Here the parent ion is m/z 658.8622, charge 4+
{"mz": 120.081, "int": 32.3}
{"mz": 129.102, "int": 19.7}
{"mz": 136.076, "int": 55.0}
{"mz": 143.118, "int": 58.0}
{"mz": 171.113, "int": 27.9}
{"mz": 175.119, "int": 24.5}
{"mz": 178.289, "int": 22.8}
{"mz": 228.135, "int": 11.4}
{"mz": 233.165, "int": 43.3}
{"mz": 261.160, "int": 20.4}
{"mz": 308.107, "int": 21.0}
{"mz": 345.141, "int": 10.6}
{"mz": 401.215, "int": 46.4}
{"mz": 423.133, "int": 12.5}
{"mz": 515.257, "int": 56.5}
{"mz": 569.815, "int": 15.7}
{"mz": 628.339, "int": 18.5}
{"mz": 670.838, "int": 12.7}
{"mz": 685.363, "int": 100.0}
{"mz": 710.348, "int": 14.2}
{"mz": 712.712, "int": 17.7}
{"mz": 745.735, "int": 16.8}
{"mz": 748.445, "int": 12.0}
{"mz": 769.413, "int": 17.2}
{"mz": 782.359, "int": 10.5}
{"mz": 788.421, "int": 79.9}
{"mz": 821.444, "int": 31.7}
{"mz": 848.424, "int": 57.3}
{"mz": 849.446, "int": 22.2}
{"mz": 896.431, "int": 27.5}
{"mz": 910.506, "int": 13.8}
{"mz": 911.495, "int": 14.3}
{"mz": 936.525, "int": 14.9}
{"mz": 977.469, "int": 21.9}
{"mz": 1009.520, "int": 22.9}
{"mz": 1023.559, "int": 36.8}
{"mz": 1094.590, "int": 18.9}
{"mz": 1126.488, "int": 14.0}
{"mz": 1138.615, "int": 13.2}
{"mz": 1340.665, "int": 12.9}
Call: GLVGAVTRPTGGIIDMASSTFQGIKR (probable, 90%)
PTMs: none
Calculated mass: 2631.4167 Da
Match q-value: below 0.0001
Protein: Intermembrane lipid transfer protein VPS13A (Vps13a, Q5H8C4)
Organism: Mus musculus
Neutral mass: 2631.420 Da
Order not shown by the fragments: G1-L2, T7-I14, D15-M16, S19-T20, F21-K25
Peak annotations: 175.119 y1 | 748.445 y6 | 936.525 y8 | 1023.559 y9 | 1094.590 y10 | 1340.665 y12 | 670.838 y12^2+ | 712.712 y20^3+ | 745.735 y21^3+ | 769.413 y22^3+ | 788.421 y23^3+ | 821.444 y24^3+ | 171.113 b2 | 1009.520 y19-NH3^2+ | 143.118 a2 | 228.135 int VGA | 120.081 imm(F)

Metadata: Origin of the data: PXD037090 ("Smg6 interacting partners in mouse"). Sample source (organism): Mus musculus. Sample details: material: chromatoid body from testis; genotype: control (Smg6 floxed, Ngn3-Cre negative); extract: DDX4 immunoprecipitation (chromatoid body isolation). Proteolytic enzyme: trypsin. Acquisition details: instrument LTQ Orbitrap Elite, fragmentation HCD.